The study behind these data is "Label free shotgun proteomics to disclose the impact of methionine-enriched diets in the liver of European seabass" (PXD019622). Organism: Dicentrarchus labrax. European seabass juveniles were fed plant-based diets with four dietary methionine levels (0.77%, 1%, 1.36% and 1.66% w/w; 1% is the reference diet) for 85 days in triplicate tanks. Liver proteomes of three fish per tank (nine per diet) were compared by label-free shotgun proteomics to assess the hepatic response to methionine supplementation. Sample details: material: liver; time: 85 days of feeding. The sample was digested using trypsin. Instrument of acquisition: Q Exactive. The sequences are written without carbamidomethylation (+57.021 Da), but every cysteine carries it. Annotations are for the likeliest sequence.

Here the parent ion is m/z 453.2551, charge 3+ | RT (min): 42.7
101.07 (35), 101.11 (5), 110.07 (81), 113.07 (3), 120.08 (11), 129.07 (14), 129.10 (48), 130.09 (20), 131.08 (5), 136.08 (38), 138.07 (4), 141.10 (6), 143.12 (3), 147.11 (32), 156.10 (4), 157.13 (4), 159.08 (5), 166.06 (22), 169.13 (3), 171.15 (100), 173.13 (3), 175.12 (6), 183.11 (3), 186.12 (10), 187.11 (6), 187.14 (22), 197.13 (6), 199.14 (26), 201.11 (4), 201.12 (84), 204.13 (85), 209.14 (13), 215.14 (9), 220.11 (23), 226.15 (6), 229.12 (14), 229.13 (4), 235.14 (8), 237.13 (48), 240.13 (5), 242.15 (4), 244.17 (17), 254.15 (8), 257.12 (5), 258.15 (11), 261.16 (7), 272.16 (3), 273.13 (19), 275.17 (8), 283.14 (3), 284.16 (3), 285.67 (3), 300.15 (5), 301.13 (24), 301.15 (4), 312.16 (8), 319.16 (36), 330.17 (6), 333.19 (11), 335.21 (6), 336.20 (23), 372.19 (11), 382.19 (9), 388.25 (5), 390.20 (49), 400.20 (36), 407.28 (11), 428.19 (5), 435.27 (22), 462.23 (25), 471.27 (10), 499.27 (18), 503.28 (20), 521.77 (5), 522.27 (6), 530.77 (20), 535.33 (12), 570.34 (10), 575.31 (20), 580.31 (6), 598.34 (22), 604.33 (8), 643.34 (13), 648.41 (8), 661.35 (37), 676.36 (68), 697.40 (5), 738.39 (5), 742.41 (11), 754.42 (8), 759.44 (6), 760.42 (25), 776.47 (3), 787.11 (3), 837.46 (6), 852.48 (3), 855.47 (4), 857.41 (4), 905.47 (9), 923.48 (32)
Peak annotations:
147.11  y1 +K
204.13  y2 +G
319.16  y3 +D
390.20  y4 +A
503.28  y5 +L
604.33  y6 +T
661.35  y7 +G
760.42  y8 +V
923.48  y9 +Y
530.77  y10^2 +H
580.31  y11^2 +V
199.14  b2 +VV
435.27  b4 +VH
598.34  b5 +Y
697.40  b6 +V
754.42  b7 +G
855.47  b8 +T
129.10  y1-H2O
130.09  y1-NH3
186.12  y2-H2O
187.11  y2-NH3
301.15  y3-H2O
372.19  y4-H2O
643.34  y7-H2O
742.41  y8-H2O
905.47  y9-H2O
521.77  y10-H2O^2
837.46  b8-H2O
171.15  a2
407.28  a4
570.34  a5
131.08  int. GT-CO
159.08  int. GT
187.14  int. TL-CO
197.13  int. TL-H2O
209.14  int. VH-CO
215.14  int. TL
237.13  int. VH
240.13  int. VGT-H2O
254.15  int. GTL-H2O
258.15  int. VGT
272.16  int. GTL
273.13  int. HY-CO
300.15  int. LAD
301.13  int. HY
336.20  int. VVH
400.20  int. VHY
499.27  int. VVHY
101.11  imm(K)
110.07  imm(H)
136.08  imm(Y)
522.27  y10-H2O^2 iso1
Assignment: VVVHYVGTLADGK
Conf.: 99%
Molecular formula: C62H100N16O18
Calculated mass: 1356.7402 Da
Precursor mass error: +2.4 ppm
Cleavages seen: 11 of 12
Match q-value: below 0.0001
Protein: peptidylprolyl isomerase (LOC127377443, A0A8C4IBI9)
Measured neutral mass: 1356.743 Da